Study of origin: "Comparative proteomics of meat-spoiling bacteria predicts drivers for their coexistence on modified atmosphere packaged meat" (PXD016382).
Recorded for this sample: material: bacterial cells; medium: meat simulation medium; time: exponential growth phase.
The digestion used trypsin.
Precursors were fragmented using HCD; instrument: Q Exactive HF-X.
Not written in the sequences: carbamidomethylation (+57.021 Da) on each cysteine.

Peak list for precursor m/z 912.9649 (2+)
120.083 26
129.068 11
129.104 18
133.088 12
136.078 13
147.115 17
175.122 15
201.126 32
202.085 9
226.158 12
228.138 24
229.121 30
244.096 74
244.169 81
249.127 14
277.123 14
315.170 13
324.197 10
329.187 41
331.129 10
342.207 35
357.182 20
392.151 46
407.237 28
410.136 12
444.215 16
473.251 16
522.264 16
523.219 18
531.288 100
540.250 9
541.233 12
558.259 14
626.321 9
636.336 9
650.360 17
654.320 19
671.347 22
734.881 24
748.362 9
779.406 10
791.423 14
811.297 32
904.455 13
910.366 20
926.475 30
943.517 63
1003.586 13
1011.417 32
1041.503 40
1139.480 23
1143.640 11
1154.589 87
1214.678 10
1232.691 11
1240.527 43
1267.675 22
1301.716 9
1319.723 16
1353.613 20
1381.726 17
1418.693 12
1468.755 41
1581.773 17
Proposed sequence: GADISNILDFEKDYPK (99%)
Mods: none
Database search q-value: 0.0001
Protein: ATP-dependent DNA helicase (pcrA, A0A2X0S2N2)
Neutral mass: 1823.915 Da
Fragment matches: 1154.589 = y9, 244.169 = y2, 244.096 = b3, 1468.755 = y12, 329.187 = a4, 1041.503 = y8, 342.207 = int. ILD, 201.126 = int. IS, 229.121 = int. DI, 926.475 = y7, 407.237 = y3, 120.083 = imm(F), 228.138 = int. NI, 734.881 = y12++, 1267.675 = y10, 671.347 = b7, 357.182 = b4, 654.320 = b7-NH3, 129.104 = y1-H2O, 1381.726 = y11, 650.360 = y5, 147.115 = y1, 1581.773 = b14, 444.215 = b5, 522.264 = y4, 558.259 = b6, 791.423 = y13++, 136.078 = imm(Y), 315.170 = int. ISN, 904.455 = p-NH3++, 1418.693 = b13, 541.233 = b6-NH3, 226.158 = y2-H2O, 129.068 = b2, 779.406 = y6, 540.250 = b6-H2O, 202.085 = int. SN
Apparently also in the isolation window: FEDLSTQTEILETGIK [z=2] - 277.123 = b2, 392.151 = b3, 1003.586 = y9, 1232.691 = y11, 1319.723 = y12